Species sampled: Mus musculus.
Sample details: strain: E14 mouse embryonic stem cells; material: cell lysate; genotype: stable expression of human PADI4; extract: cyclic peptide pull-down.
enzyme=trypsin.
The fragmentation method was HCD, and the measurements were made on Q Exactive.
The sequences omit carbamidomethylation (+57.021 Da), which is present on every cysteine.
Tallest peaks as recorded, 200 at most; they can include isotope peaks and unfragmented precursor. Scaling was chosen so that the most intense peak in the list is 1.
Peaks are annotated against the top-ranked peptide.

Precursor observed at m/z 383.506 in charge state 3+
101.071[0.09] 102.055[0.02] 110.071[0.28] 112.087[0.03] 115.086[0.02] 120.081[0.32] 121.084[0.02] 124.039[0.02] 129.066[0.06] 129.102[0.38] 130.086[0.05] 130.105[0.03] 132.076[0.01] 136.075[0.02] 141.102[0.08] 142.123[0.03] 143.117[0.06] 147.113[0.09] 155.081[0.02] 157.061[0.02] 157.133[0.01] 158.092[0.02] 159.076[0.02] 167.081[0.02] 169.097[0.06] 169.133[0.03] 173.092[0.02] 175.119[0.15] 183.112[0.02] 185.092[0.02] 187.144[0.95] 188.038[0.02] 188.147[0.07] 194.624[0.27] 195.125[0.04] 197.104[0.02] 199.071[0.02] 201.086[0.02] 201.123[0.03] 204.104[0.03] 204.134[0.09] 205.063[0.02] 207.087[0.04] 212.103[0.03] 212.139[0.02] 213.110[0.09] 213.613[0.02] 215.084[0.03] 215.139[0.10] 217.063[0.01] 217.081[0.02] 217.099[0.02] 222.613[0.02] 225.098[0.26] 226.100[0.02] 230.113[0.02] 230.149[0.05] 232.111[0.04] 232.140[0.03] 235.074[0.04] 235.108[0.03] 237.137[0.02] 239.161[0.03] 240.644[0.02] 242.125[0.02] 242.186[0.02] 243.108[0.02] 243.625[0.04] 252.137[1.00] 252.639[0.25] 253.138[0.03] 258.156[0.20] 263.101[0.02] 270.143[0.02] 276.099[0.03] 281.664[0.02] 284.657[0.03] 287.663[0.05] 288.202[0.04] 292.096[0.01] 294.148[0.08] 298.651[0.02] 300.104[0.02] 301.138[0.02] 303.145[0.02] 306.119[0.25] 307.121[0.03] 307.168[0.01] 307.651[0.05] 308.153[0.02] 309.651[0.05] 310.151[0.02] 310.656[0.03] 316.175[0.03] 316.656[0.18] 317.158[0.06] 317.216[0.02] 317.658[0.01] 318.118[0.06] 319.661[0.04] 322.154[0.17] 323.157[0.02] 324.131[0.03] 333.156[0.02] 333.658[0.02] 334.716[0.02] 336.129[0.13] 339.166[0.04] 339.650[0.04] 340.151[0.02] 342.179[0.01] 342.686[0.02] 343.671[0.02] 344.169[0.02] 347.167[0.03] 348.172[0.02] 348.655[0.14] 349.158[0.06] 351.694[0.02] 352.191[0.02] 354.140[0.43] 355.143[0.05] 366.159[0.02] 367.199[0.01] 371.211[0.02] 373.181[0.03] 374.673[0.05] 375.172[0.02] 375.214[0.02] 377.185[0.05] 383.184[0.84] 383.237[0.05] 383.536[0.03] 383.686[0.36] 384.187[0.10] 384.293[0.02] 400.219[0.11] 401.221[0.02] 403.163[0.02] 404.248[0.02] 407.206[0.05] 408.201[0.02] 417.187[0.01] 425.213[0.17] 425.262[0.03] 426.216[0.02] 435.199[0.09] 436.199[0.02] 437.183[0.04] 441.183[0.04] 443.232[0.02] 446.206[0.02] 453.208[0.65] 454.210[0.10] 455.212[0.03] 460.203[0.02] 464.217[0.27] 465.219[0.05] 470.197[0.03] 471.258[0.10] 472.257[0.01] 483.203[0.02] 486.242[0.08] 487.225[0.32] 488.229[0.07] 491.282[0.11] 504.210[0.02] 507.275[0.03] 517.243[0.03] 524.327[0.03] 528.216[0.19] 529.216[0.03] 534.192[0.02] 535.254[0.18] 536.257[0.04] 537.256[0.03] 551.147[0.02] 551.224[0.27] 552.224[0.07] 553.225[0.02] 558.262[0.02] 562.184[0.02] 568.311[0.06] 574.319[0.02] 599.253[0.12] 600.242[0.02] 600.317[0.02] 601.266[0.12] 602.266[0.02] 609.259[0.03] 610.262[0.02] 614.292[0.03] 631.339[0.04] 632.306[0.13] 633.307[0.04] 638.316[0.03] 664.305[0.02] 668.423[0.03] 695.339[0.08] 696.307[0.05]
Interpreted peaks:
* 147.113 = y1 +K
* 294.148 = y2 +M[Oxidation]
* 441.183 = y3 +M[Oxidation]
* 528.216 = y4 +S
* 599.253 = y5 +A
* 696.307 = y6 +P
* 348.655 = y6²⁺
* 225.098 = b2 +HS
* 354.140 = b3 +E
* 453.208 = b4 +V
* 129.102 = y1-H2O
* 130.086 = y1-NH3
* 230.149 = y2-CH4SO
* 377.185 = y3-CH4SO
* 464.217 = y4-CH4SO
* 535.254 = y5-CH4SO
* 632.306 = y6-CH4SO
* 316.656 = y6-CH4SO²⁺
* 339.650 = y6-H2O²⁺
* 207.087 = b2-H2O
* 336.129 = b3-H2O
* 435.199 = b4-H2O
* 197.104 = a2
* 425.213 = a4
* 403.163 = internal PASM[Oxidation]
* 102.055 = imm E
* 110.071 = imm H
* 130.105 = y1-H2O iso1
* 226.100 = b2 iso1
* 317.158 = y6-CH4SO²⁺ iso1
* 317.658 = y6-CH4SO²⁺ iso2
* 340.151 = y6-H2O²⁺ iso1
* 349.158 = y6²⁺ iso1
* 355.143 = b3 iso1
* 426.216 = a4 iso1
* 436.199 = b4-H2O iso1
* 454.210 = b4 iso1
* 455.212 = b4 iso2
* 465.219 = y4-CH4SO iso1
* 529.216 = y4 iso1
* 536.257 = y5-CH4SO iso1
* 537.256 = y5-CH4SO iso2
* 633.307 = y6-CH4SO iso1
Candidates:
  HSEVPASM[Oxidation]M[Oxidation]K (99%)
Modifications: oxidation on M8 and oxidation on M9
Formula: C46H77N13O17S2
Calculated mass: 1147.5002 Da
Intensity explained: 32%
Backbone bonds with an ion: 8 of 9
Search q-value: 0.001
Source protein: LINE-1 type transposase domain-containing protein 1 (L1td1, Q587J6)
Observed mass: 1147.496 Da
Residues the ladder does not order: H1-S2